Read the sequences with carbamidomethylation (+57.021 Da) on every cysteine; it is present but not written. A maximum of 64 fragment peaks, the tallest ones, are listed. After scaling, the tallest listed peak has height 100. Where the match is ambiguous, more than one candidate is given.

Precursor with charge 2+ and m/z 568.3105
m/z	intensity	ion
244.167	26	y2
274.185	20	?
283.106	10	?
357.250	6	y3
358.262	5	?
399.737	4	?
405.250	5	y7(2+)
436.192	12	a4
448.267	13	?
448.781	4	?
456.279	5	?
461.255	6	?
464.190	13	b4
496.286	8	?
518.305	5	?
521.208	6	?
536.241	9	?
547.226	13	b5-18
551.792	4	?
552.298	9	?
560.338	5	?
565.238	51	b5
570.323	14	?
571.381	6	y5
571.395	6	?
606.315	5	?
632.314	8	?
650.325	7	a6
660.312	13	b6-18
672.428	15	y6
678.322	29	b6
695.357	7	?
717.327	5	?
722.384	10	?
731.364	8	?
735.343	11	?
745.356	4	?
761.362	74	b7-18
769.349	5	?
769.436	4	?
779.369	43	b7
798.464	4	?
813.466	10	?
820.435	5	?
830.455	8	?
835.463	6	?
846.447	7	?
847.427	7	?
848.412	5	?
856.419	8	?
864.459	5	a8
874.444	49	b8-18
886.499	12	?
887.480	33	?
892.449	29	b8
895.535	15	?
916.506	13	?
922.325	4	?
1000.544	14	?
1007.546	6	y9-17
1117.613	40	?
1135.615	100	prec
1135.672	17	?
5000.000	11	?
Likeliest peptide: [-17.0265]-QNTHTLTLPK (0.99)
Chemical formula: C50H82N14O16
Error: +2.7 ppm
Intensity explained: 54%
Cleavages seen: 6 of 9
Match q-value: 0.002
Measured neutral mass: 1134.606 Da
Order not fixed by the main ion series: Q1-T3, P9-K10

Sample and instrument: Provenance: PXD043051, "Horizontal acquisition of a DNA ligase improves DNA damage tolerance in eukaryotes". Origin (species): Adineta vaga. Sample details: material: whole animal soluble protein extract. The peptides come from proteins digested with trypsin. The spectra were recorded on timsTOF Pro.